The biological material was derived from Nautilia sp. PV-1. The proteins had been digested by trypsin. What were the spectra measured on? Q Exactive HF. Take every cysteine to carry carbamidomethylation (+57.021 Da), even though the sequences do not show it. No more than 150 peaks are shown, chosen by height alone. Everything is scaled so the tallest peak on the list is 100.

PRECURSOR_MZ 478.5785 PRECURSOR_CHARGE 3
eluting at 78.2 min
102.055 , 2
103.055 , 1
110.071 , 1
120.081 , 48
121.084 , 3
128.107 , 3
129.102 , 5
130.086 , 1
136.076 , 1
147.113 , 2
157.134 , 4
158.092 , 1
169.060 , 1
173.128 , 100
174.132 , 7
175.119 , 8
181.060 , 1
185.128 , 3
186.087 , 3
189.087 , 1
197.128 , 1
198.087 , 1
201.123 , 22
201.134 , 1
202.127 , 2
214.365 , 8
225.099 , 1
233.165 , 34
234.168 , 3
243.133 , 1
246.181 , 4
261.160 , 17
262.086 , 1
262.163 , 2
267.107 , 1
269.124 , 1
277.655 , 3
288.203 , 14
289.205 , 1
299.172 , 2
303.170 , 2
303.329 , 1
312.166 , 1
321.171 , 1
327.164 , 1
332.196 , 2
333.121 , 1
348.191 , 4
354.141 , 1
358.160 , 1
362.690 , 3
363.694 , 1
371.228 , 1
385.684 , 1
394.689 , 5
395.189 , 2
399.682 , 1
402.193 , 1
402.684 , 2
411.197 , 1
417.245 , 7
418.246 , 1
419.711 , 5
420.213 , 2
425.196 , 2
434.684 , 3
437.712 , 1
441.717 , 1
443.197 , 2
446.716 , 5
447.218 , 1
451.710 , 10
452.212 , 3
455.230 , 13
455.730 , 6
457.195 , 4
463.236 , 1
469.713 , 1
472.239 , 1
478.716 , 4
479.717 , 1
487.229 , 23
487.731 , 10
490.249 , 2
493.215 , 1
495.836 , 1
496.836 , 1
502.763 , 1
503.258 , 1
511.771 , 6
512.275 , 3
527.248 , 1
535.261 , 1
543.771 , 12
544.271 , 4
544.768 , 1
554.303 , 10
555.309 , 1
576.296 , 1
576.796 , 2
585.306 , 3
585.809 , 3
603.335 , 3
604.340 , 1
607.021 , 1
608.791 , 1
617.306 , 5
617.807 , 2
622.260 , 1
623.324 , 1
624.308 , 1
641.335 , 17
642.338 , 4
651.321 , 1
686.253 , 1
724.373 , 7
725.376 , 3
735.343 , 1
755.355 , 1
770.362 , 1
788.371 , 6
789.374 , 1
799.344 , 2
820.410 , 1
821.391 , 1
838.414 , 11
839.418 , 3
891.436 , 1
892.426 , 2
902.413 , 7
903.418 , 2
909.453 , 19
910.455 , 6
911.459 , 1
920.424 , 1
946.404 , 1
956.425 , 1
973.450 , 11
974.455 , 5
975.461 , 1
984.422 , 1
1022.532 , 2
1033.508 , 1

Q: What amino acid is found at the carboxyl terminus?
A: It is arginine (R).

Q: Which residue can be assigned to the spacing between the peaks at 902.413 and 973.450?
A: The separation is 71.037, consistent with alanine (A) at residue mass 71.037.

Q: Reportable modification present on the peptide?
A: Yes. What should be reported: oxidation on M7.

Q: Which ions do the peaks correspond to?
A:
y1 +R 175.119
y2 +I 288.203
y3 +E 417.245
y4 +H 554.303
y4++ 277.655
y5 +S 641.335
y5++ 321.171
y6 +M[Oxidation] 788.371
y6++ 394.689
y7 +N 902.413
y7++ 451.710
y8 +A 973.450
y8++ 487.229
y9++ +L 543.771
y10++ +F 617.306
b2 +SL 201.123
b3 +F 348.191
y1-NH3 158.092
y5-H2O 623.324
y5-NH3 624.308
y5-H2O++ 312.166
y6-CH4SO 724.373
y6-H2O 770.362
y6-CH4SO++ 362.690
y6-H2O++ 385.684
y7-CH4SO 838.414
y7-CH4SO++ 419.711
y7-NH3++ 443.197
y8-CH4SO 909.453
y8-NH3 956.425
y8-CH4SO++ 455.230
y9-CH4SO 1022.532
y9-CH4SO++ 511.771
y9-NH3++ 535.261
y10-CH4SO++ 585.306
y10-NH3++ 608.791
a2 173.128
LA-CO internal 157.134
LA internal 185.128
AN internal 186.087
SH internal 225.099
LF-CO internal 233.165
EI internal 243.133
LF internal 261.160
NM[Oxidation] internal 262.086
HE internal 267.107
LAN internal 299.172
FLA internal 332.196
ANM[Oxidation] internal 333.121
SHE internal 354.141
imm. E 102.055
imm. H 110.071
imm. F 120.081
imm. F isotope 121.084
a2 isotope 174.132
b2 isotope 202.127
LF-CO internal isotope 234.168
LF internal isotope 262.163
y2 isotope 289.205
y6++ isotope 395.189
y3 isotope 418.246
y7-CH4SO++ isotope 420.213
y7++ isotope 452.212
y8-CH4SO++ isotope 455.730
y8++ isotope 487.731
y9-CH4SO++ isotope 512.275
y9++ isotope 544.271
y9++ 2nd isotope 544.768
y4 isotope 555.309
y10-CH4SO++ isotope 585.809
y10++ isotope 617.807
y5 isotope 642.338
y6-CH4SO isotope 725.376
y6 isotope 789.374
y7-CH4SO isotope 839.418
y7 isotope 903.418
y8-CH4SO isotope 910.455
y8-CH4SO 2nd isotope 911.459
y8 isotope 974.455
y8 2nd isotope 975.461

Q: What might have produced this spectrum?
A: SLFLANM[Oxidation]SHEIR
Probability correct: 99%

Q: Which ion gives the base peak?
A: m/z 173.128 is assigned as a2, that is, the first 2 residues (SL), charge 1+, minus CO.

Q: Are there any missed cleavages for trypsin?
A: Count: 0.

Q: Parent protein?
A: Sensory/regulatory protein RpfC (NAMH_1274, B9L5M9, Nautilia profundicola), residues 396 to 407.